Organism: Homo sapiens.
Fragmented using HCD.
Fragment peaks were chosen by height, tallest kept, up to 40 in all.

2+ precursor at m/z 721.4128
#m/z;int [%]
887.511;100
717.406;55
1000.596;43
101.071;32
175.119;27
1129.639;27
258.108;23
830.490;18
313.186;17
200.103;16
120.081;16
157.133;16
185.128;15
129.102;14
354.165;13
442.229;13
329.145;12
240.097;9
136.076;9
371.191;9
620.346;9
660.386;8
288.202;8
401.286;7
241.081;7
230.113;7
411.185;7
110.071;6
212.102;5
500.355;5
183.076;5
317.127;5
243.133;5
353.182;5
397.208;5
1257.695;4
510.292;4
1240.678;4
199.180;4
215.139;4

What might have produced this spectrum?
LAQELGLGC[+57.0215]VLIR
Match probability: 0.99
Alternative assignments: n/a

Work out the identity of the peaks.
{"immonium Q": 101.071, "a2": 157.133, "y1": 175.119, "b2": 185.128, "AQ internal": 200.103, "EL-CO internal": 215.139, "QE-CO internal": 230.113, "QE-H2O internal": 240.097, "EL internal": 243.133, "QE internal": 258.108, "y2": 288.202, "b3": 313.186, "GC[+57.0215]V internal": 317.127, "AQE internal": 329.145, "QEL-H2O internal": 353.182, "QEL internal": 371.191, "y3": 401.286, "b4": 442.229, "y4": 500.355, "y11-H2O^2": 620.346, "y5": 660.386, "y6": 717.406, "y7": 830.490, "y8": 887.511, "y9": 1000.596, "y10": 1129.639, "y11-NH3": 1240.678, "y11": 1257.695}

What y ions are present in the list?
y1, y2, y3, y4, y5, y6, y7, y8, y9, y10 and y11.

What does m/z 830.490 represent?
At m/z 830.490 the ion is y7, which denotes the last 7 residues (LGCVLIR), charge 1+.

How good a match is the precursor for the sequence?
Computed m/z 721.4134, giving -0.8 ppm error.